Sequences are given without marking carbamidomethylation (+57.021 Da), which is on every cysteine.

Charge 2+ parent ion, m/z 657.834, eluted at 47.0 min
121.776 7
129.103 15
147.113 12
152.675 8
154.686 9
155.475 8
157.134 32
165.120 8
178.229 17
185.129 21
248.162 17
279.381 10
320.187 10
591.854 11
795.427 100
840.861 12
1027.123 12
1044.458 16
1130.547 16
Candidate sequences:
#1 ALSTM[Oxidation]PSSYLTK | 90%
Molecular formula: C57H95N13O20S; Calculated monoisotopic mass: 1313.6537 Da; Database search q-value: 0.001; Observed mass: 1313.653 Da; Residues whose order the peaks leave open: A1-L2, S3-M5, P6-L10
Assigned peaks:
- y1-H2O, 129.103
- y1, 147.113
- a2, 157.134
- b2, 185.129
- y2, 248.162
- y7, 795.427
- y10, 1130.547

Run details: Derived from Plasmodium berghei ANKA. Recorded for this sample: strain: ANKA. Peptides were generated by digestion with trypsin. Which instrument? Orbitrap Fusion Lumos.